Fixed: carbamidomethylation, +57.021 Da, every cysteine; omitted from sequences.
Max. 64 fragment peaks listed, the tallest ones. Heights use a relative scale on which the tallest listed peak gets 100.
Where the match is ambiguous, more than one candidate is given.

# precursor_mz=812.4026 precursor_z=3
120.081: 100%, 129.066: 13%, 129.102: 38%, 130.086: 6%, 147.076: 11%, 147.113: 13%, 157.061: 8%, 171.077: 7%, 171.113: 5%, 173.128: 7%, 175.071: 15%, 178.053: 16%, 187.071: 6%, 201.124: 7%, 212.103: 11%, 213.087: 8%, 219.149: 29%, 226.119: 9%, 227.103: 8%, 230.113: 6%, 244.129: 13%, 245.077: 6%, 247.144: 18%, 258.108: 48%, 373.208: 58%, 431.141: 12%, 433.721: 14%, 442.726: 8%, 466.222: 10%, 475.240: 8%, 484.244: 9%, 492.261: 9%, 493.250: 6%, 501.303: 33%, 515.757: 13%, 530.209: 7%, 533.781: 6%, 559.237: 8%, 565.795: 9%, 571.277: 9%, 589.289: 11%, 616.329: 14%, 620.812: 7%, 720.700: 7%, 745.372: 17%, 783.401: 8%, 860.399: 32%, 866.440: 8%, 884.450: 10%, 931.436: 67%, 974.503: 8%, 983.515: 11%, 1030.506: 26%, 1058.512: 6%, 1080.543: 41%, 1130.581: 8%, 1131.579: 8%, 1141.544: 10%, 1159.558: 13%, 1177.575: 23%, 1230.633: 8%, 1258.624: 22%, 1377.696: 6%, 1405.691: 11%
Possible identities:
  SSTPDSVREVTVFVADEDKPEK (confidence 99%)
Modifications: none | Matched intensity: 76% | Cleavages seen: 14 of 21 | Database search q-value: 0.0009 | Measured neutral mass: 2434.186 Da
Fragment ions: 120.081 Imm-F, 931.436 y(8), 373.208 y(3), 258.108 b(3)-H2O, 129.102 y(1)-H2O, 501.303 y(4), 860.399 y(7), 219.149 VF-CO internal, 1030.506 y(9), 1177.575 y(10), 1258.624 b(12), 247.144 VF internal, 745.372 y(6), 175.071 b(2), 616.329 y(5), 515.757 y(9)^2+, 1159.558 b(11), 147.113 y(1), 244.129 DK internal, 431.141 ADED internal, 589.289 y(10)^2+, 147.076 a(2), 1405.691 b(13), 466.222 y(8)^2+, 1141.544 b(11)-H2O, 571.277 b(11)-H2O^2+, 1230.633 a(12), 213.087 PD internal, 157.061 b(2)-H2O, 227.103 PE internal, 974.503 y(17)^2+, 620.812 b(12)-H2O^2+, 173.128 VT-CO internal, 201.124 VT internal, 720.700 y(19)^3+, 187.071 AD internal, 130.086 y(1)-NH3, 1058.512 b(10), 245.077 DE internal, 1377.696 y(12), 171.113 VA internal

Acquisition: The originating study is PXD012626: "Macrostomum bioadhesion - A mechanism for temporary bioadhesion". The biological material was derived from Macrostomum lignano. Digest: trypsin. Precursors were fragmented using HCD; instrument: Q Exactive.